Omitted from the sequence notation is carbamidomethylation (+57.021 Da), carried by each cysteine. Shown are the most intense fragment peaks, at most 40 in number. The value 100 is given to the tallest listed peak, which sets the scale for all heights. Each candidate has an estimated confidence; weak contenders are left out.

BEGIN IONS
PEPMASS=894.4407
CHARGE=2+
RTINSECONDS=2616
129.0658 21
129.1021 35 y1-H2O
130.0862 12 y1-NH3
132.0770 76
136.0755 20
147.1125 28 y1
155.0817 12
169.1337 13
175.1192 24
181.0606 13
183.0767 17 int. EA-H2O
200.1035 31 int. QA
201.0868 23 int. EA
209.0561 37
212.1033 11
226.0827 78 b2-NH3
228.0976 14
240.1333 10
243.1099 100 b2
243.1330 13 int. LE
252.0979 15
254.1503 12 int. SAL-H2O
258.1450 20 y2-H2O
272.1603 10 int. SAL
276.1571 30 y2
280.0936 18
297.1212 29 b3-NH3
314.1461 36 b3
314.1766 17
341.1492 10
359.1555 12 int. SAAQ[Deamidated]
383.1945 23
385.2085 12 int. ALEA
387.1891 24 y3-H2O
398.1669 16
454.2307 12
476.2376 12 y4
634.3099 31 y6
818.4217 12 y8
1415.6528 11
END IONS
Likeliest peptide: NQAQQSALEALSAAQ[Deamidated]EK (prob. 0.90)
Modifications: deamidation on Q15
Calculated monoisotopic mass: 1786.8697 Da
Precursor mass error: -1.6 ppm
Bonds covered: 7 of 16
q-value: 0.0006
Neutral mass: 1786.867 Da

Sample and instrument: Protease: trypsin. The data were collected using HCD fragmentation.